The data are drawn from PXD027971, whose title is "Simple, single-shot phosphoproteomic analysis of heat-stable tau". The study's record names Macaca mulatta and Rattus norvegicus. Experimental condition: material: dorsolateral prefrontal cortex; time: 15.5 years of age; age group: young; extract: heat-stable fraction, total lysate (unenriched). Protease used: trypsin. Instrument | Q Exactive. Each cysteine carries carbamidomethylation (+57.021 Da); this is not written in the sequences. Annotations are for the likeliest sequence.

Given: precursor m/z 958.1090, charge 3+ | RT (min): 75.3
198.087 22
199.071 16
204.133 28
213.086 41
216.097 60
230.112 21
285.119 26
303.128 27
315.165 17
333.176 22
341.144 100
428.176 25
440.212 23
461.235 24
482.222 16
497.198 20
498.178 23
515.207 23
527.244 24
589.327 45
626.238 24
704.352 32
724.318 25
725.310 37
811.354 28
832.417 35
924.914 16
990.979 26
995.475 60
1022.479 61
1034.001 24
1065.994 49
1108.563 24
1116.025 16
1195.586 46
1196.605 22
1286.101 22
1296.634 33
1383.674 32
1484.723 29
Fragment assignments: 204.133 is y2 +GK; 333.176 is y3 +E; 461.235 is y4 +Q; 589.327 is y5 +K; 704.352 is y6 +D; 832.417 is y7 +Q; 995.475 is y8 +Y; 1108.563 is y9 +L; 1195.586 is y10 +S; 1296.634 is y11 +T; 1383.674 is y12 +S; 1484.723 is y13 +T; 1022.479 is y18²⁺; 1065.994 is y19²⁺ +S; 216.097 is b2 +QS; 303.128 is b3 +S; 515.207 is b5 +PD; 315.165 is y3-H2O; 198.087 is b2-H2O; 199.071 is b2-NH3; 285.119 is b3-H2O; 497.198 is b5-H2O; 498.178 is b5-NH3; 626.238 is b6-NH3; 724.318 is b7-H2O; 725.310 is b7-NH3; 811.354 is b8-H2O; 213.086 is internal PD; 341.144 is internal PDQ; 428.176 is internal SPDQ; 440.212 is internal PDQV; 527.244 is internal PDQVS
Shortlist:
  QSSPDQVSPVSEM(ox)TSTSLYQDKQEGK (confidence 99%)
Modified residues: oxidation on M13 | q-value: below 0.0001 | Observed mass: 2871.305 Da | Stretches of unproven order: Q1-S2, P4-D5, Q6-V7, P9-M13, G25-K26